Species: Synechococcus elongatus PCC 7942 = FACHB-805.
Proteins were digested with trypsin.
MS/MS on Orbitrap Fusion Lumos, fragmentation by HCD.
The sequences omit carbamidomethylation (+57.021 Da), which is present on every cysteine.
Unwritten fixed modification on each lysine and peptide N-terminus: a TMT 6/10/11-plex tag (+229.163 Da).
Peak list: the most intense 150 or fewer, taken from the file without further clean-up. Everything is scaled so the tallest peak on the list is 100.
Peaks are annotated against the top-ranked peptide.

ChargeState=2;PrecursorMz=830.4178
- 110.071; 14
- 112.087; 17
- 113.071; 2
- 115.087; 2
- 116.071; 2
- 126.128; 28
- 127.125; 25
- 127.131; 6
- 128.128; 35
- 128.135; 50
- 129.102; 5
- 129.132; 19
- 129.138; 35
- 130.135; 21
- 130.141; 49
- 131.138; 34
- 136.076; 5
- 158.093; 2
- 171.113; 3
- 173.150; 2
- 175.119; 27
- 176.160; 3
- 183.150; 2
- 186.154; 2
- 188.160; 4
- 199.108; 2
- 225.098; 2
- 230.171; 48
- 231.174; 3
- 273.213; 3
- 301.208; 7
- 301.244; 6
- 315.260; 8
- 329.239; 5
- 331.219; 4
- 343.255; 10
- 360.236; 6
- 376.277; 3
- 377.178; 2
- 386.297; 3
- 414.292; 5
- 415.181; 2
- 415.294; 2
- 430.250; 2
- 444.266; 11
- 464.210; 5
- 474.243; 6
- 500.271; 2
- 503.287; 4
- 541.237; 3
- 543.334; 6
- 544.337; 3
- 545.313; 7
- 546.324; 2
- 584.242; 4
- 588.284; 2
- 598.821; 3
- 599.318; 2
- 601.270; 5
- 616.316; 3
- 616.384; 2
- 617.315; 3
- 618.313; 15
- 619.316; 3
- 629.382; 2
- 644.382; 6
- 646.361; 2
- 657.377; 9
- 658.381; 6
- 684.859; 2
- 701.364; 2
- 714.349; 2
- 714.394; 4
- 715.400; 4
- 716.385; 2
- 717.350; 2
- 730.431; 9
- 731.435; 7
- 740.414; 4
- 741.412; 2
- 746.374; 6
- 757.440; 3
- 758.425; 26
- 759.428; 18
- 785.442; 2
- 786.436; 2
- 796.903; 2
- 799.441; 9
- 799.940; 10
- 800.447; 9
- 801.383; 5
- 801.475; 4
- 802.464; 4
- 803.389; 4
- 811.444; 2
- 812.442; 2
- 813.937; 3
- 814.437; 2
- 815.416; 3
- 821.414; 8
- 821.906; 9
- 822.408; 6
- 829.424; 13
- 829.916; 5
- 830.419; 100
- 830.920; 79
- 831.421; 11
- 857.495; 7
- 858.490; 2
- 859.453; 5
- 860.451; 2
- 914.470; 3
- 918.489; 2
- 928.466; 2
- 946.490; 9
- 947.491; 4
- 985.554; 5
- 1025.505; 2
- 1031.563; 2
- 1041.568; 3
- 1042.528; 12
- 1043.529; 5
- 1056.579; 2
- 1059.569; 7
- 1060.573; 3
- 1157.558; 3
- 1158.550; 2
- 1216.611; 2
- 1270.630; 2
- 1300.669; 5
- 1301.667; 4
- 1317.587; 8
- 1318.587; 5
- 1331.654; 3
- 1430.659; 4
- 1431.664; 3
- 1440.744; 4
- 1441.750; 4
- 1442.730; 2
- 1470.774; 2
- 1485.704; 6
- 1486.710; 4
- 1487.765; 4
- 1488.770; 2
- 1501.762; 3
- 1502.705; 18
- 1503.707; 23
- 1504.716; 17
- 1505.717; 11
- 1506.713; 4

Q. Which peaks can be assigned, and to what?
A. 110.071 [immonium H] | 112.087 [immonium R-NH3] | 126.128 [tag reporter] | 127.125 [tag reporter] | 127.131 [tag reporter] | 128.128 [tag reporter] | 128.135 [tag reporter] | 129.132 [tag reporter] | 129.138 [tag reporter] | 130.135 [tag reporter] | 130.141 [tag reporter] | 131.138 [tag reporter] | 158.093 [y1-NH3] | 175.119 [y1] | 230.171 [tag ion] | 231.174 [tag ion 13C] | 315.260 [a1] | 343.255 [b1] | 377.178 [y3] | 464.210 [y4] | 503.287 [b2] | 584.242 [y5-NH3] | 598.821 [b8++] | 599.318 [b8++ 13C] | 601.270 [y5] | 618.313 [b3] | 619.316 [b3 13C] | 714.349 [y6] | 746.374 [b4] | 801.383 [y7] | 821.414 [prec-H2O++] | 821.906 [prec-NH3++] | 822.408 [prec-NH3++ 13C] | 830.419 [prec++] | 830.920 [prec++ 13C] | 831.421 [prec++ 13C2] | 859.453 [b5] | 860.451 [b5 13C] | 914.470 [y8] | 918.489 [a6] | 928.466 [b6-H2O] | 946.490 [b6] | 947.491 [b6 13C] | 1025.505 [y9-NH3] | 1031.563 [a7] | 1041.568 [b7-H2O] | 1042.528 [y9] | 1043.529 [y9 13C] | 1059.569 [b7] | 1060.573 [b7 13C] | 1157.558 [y10] | 1158.550 [y10 13C] | 1317.587 [y11] | 1318.587 [y11 13C] | 1485.704 [b11] | 1486.710 [b11 13C]

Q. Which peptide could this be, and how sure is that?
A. LCDQLSIHSSDR (99%)

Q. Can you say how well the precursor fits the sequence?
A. Expected m/z 830.4197; deviation -2.3 ppm.

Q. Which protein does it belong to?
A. Glycine--tRNA ligase beta subunit (glyS, Q31SB9), residues 386 to 397 (other genes whose proteins hold it: 1).

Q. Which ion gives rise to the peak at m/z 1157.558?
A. Ion: y10. m/z: 1157.558. Corresponds to the last 10 residues (DQLSIHSSDR), charge 1+.

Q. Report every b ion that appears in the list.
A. b1, b2, b3, b4, b5, b6, b7, b8 and b11.